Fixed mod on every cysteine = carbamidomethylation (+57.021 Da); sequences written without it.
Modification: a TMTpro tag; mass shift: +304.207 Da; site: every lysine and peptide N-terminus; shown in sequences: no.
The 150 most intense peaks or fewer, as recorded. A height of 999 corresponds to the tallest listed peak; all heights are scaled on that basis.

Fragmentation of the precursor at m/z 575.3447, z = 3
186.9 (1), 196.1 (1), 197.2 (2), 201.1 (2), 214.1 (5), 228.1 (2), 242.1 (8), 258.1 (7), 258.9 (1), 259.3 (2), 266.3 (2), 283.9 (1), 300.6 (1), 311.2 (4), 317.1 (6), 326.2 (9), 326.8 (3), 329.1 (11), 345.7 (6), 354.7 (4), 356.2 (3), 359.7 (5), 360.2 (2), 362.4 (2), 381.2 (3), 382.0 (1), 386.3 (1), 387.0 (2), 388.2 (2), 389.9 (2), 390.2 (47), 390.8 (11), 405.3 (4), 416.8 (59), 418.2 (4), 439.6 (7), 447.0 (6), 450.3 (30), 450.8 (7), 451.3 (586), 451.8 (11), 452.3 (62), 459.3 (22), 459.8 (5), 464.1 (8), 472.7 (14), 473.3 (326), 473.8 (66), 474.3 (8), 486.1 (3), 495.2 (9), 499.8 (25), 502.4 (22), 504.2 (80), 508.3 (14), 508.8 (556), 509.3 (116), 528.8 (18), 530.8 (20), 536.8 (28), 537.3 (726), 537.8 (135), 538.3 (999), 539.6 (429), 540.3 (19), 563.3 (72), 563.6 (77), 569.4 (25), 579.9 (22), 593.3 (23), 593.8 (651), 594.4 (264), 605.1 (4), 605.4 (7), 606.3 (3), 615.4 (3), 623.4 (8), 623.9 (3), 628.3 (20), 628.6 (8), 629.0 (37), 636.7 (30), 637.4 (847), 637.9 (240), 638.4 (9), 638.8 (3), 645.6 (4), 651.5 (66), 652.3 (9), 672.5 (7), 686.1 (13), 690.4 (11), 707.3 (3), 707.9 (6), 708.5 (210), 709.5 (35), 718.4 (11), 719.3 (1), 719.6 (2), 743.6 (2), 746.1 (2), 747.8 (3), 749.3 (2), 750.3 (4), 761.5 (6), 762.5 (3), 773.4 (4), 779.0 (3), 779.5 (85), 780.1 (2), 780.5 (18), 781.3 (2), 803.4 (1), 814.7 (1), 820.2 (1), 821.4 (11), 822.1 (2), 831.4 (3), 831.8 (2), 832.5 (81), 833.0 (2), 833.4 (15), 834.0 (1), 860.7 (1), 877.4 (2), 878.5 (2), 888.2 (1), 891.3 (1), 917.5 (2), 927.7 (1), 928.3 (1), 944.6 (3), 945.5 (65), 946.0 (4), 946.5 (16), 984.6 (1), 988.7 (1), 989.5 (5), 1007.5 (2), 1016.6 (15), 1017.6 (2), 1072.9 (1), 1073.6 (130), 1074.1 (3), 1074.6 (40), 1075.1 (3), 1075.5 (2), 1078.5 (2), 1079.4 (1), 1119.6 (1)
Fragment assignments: 451.3 y1; 538.3 y2; 651.5 y3; 708.5 y4; 779.5 y5; 390.2 y5(2+); 832.5 b6; 416.8 b6(2+); 945.5 b7; 473.3 b7(2+); 508.8 b8(2+); 1073.6 b9; 537.3 b9(2+); 593.8 b10(2+); 637.4 b11(2+); 499.8 b8-H2O(2+); 628.3 b11-H2O(2+); 569.4 precursor-H2O(3+); 652.3 y3 isotope; 709.5 y4 isotope
Top candidate: GAGDLNIAGISK 99%
Share of listed intensity explained: 70% | Bonds covered: 6 of 11 | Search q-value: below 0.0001 | Protein's organism: Streptomyces formicae | Residues whose order the peaks leave open: G1-N6

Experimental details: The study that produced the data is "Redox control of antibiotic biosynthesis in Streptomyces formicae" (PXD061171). The sample under study is from Streptomyces formicae. Sample conditions: material: whole-cell biomass; medium: SFM agar; time: 5 days growth. The protease used was trypsin. Instrument: Orbitrap Eclipse, CID. MS2 resolution: low (0.5 m/z tolerance).